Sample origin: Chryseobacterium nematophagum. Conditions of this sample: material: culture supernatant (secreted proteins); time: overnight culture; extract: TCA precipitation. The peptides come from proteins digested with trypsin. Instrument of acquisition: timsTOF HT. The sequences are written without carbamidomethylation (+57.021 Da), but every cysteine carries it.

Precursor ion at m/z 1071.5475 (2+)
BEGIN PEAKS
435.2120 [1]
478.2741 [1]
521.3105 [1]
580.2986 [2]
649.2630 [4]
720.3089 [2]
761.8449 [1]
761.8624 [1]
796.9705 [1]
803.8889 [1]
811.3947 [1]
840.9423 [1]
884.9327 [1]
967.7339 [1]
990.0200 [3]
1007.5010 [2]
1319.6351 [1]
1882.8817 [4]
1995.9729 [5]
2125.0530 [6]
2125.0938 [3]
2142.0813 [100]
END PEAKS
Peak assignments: 521.3105 -> y4, 649.2630 -> b6, 720.3089 -> b7, 761.8624 -> b14^2, 811.3947 -> b15^2, 884.9327 -> b16^2, 990.0200 -> y18^2, 1882.8817 -> b17, 1995.9729 -> b18, 2142.0813 -> p
Candidate sequences:
#1 YPMAGEASHQVTLHVFNIK | 90%
PTMs: none | Error: +3.6 ppm | Organism: Chryseobacterium nematophagum